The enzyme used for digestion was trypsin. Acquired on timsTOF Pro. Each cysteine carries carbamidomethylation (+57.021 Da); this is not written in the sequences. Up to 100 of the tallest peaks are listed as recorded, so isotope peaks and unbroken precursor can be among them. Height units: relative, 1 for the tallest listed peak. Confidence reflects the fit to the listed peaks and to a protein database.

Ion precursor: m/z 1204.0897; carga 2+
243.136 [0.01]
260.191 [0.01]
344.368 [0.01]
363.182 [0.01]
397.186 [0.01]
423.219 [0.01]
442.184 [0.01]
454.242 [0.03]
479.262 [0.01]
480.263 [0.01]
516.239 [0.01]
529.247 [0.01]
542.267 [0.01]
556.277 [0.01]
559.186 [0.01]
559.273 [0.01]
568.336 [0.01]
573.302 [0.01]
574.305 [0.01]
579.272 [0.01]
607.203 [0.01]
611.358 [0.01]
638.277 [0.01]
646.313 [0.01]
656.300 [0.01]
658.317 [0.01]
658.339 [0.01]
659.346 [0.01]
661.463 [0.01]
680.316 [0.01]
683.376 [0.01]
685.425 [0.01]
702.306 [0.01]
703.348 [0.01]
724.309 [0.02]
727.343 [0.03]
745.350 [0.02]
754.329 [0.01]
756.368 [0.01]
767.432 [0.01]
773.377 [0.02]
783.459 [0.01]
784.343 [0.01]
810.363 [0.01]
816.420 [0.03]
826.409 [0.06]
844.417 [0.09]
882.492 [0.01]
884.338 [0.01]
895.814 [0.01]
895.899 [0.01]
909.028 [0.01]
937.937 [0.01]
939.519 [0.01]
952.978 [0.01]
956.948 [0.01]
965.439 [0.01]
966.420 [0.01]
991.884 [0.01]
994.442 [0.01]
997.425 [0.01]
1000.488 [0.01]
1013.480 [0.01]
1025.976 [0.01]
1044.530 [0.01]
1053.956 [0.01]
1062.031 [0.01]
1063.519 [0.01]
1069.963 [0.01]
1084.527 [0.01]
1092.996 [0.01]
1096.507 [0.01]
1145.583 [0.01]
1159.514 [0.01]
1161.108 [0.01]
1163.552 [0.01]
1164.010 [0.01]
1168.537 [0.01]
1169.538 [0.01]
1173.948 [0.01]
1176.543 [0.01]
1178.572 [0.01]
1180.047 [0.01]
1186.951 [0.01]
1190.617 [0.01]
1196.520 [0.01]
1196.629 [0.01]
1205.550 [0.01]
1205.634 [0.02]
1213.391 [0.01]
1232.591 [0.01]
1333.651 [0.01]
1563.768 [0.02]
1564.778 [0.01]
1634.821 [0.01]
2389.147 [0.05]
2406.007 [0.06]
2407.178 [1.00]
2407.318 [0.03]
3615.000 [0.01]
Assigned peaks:
- y3+, 423.22
- y6+, 724.31
- y7+, 884.34
- y8+, 997.43
- y9+, 1096.51
- y14+, 1563.77
- y15+, 1634.82
- b5+, 573.30
- b7+, 773.38
- b8+, 844.42
- b4-H2O+, 454.24
- b8-H2O+, 826.41
- a8+, 816.42
- p+, 2407.18
- y14+ 13C, 1564.78
Sequence: WVSVTEAAPVSLAVLCGEDEFK - 60%